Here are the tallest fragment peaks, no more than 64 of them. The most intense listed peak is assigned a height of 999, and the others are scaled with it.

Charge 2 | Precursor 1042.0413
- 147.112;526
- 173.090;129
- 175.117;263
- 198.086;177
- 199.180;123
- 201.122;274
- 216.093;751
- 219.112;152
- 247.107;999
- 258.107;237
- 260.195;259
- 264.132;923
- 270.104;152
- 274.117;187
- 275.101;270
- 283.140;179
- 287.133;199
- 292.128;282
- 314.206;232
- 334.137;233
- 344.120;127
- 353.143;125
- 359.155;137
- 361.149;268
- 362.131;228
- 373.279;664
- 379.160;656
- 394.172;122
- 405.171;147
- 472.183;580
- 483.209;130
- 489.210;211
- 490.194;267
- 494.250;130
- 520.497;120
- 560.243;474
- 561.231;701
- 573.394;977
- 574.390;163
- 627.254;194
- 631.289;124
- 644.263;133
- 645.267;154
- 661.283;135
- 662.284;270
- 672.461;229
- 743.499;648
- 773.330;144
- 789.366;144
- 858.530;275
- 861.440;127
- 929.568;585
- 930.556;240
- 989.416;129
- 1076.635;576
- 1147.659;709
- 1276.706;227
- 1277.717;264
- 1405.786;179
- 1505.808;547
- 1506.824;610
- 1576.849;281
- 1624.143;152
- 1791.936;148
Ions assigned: 147.112 y1+, 260.195 y2+, 373.279 y3+, 573.394 y5+, 672.461 y6+, 743.499 y7+, 858.530 y8+, 929.568 y9+, 1076.635 y10+, 1147.659 y11+, 1276.706 y12+, 1505.808 y14+, 1576.849 y15+, 1791.936 y17+, 292.128 b2+, 379.160 b3+, 274.117 b2-H2O+, 275.101 b2-NH3+, 361.149 b3-H2O+, 362.131 b3-NH3+, 489.210 b4-H2O+, 490.194 b4-NH3+, 560.243 b5-H2O+, 561.231 b5-NH3+, 661.283 b6-H2O+, 264.132 a2+, 173.090 AT internal, 201.122 SI internal, 219.112 AF internal, 258.107 QE internal, 287.133 SQA internal, 314.206 SIL internal, 334.137 FAD internal, 359.155 TQE internal, 405.171 AFAD internal, 1277.717 y12+ isotope
Matches: {"QYSQATQEAFADAVSILLK": "99%"}
Mods: none; Formula: C93H147N23O31; Calculated monoisotopic mass: 2082.0633 Da; Error: +2.3 ppm; Intensity explained: 66%; Cleavages seen: 15 of 18; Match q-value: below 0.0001; Neutral mass: 2082.068 Da; Residues whose order the peaks leave open: Q1-Y2, T6-Q7, S15-I16

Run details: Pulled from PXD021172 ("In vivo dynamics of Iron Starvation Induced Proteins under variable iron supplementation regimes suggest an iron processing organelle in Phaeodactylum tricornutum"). The sample is from Phaeodactylum tricornutum. The sample: material: cells. The peptides result from digestion with trypsin. The peptides were measured on Q Exactive Plus.